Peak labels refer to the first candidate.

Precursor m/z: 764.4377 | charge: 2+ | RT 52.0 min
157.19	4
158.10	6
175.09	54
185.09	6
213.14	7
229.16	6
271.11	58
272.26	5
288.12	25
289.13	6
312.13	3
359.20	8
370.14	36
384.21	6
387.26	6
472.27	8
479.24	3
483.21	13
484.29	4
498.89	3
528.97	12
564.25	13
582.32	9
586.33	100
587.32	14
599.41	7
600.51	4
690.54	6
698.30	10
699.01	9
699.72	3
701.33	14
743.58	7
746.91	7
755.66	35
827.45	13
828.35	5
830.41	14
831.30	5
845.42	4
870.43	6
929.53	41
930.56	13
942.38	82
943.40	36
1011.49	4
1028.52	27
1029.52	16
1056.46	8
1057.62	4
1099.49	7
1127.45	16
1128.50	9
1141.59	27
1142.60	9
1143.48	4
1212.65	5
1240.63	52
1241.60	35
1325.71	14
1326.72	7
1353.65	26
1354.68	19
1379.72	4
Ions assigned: 175.09 y1 +R, 586.33 y5, 701.33 y6 +D, 830.41 y7 +E, 929.53 y8 +V, 1028.52 y9 +V, 1141.59 y10 +L, 1240.63 y11 +V, 699.01 y12^2 +R, 387.26 b3 +MRV, 599.41 b5 +LV, 698.30 b6 +V, 827.45 b7 +E, 942.38 b8 +D, 1056.46 b9 +N, 528.97 b9^2, 1127.45 b10 +A, 564.25 b10^2, 1353.65 b12 +LL, 157.19 y1-H2O, 158.10 y1-NH3, 384.21 y3-NH3, 1011.49 y9-NH3, 1379.72 y12-NH3, 271.11 b2-NH3, 370.14 b3-NH3, 483.21 b4-NH3, 582.32 b5-NH3, 359.20 a3, 1099.49 a10, 1212.65 a11, 1325.71 a12, 288.12 b2 or y2, 755.66 parent-H2O^2, 484.29 b4-NH3 isotope, 587.32 y5 isotope, 828.35 b7 isotope, 831.30 y7 isotope, 930.56 y8 isotope, 943.40 b8 isotope, 1029.52 y9 isotope, 1057.62 b9 isotope, 1128.50 b10 isotope, 1142.60 y10 isotope, 1241.60 y11 isotope, 1354.68 b12 isotope
Peptide candidates:
  MRVLVVEDNALLR	confident, 99%
Mods: none; Calculated monoisotopic mass: 1526.8603 Da; Matched intensity: 91%; Bonds covered: 11 of 12; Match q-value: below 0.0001

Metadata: The proteins underwent trypsin digestion. Acquisition details: instrument Orbitrap Fusion, fragmentation HCD. Low-resolution MS/MS; allow 0.5 m/z on fragment masses.